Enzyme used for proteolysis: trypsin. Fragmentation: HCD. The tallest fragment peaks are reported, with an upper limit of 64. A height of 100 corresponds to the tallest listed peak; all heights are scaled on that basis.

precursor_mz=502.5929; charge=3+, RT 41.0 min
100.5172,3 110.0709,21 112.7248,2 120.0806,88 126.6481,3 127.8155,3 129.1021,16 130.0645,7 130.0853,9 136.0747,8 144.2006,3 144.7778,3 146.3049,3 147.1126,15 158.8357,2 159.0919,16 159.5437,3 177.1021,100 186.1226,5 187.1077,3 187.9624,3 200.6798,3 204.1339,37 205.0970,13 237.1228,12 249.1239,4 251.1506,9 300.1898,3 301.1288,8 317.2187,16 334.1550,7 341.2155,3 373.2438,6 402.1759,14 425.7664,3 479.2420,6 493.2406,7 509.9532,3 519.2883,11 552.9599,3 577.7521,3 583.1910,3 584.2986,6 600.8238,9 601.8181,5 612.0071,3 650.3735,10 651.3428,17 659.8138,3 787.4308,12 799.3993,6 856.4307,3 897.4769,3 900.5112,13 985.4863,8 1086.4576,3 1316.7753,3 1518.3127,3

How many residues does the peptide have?
Peptide length = 12 residues.

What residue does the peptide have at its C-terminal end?
Lysine, symbol K.

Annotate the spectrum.
m/z 147.1126: y1 +K
m/z 204.1339: y2 +G
m/z 317.2187: y3 +L
m/z 650.3735: y5 +FW
m/z 787.4308: y6 +H
m/z 900.5112: y7 +L
m/z 519.2883: y8(2+) +H
m/z 600.8238: y9(2+) +Y
m/z 651.3428: y10(2+) +T
m/z 205.0970: b2 +GF
m/z 129.1021: y1-H2O
m/z 130.0853: y1-NH3
m/z 186.1226: y2-H2O
m/z 187.1077: y2-NH3
m/z 300.1898: y3-NH3
m/z 493.2406: b8-H2O(2+)
m/z 177.1021: a2
m/z 249.1239: int FT
m/z 251.1506: int HL
m/z 301.1288: int YH
m/z 334.1550: int FW
m/z 402.1759: int TYH
m/z 584.2986: int LHFW
m/z 110.0709: Imm-H
m/z 120.0806: Imm-F
m/z 136.0747: Imm-Y
m/z 159.0919: Imm-W

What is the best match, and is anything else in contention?
1) GFTYHLHFWLGK [very strong, 99%]

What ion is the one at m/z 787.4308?
m/z 787.4308 is due to y6, that is, the last 6 residues (HFWLGK), charge 1+.